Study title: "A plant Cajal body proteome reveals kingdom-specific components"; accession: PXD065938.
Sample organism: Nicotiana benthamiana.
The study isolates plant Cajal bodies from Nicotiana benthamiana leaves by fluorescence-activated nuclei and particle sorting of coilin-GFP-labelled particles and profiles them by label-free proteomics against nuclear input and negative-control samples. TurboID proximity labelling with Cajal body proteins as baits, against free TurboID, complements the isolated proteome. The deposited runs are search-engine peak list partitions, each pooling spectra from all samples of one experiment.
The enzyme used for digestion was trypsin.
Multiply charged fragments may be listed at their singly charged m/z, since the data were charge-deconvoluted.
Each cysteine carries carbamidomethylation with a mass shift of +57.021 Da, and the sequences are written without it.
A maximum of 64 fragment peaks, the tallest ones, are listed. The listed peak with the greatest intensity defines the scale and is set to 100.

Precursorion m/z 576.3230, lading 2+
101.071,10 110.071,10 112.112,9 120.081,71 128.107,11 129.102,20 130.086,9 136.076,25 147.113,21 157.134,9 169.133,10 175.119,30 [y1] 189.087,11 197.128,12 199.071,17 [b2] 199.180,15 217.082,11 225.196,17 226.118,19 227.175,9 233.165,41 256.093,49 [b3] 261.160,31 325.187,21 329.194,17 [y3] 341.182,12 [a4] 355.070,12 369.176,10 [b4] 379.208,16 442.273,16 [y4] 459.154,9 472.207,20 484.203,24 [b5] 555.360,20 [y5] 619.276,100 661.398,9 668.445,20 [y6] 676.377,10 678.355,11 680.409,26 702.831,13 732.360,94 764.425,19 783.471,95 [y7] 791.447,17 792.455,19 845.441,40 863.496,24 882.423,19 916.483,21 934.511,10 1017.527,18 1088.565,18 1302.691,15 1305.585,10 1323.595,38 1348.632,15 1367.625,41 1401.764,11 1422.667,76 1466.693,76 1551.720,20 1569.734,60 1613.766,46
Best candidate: [Delta:H(2)C(2)]-DGGIDILLGPR [probable, 85%]
PTMs: an acetaldehyde adduct on the N-terminus | Monoisotopic mass: 1150.6346 Da | Intensity explained: 19% | Bonds covered: 8 of 10 | Precursor neutral mass: 1150.631 Da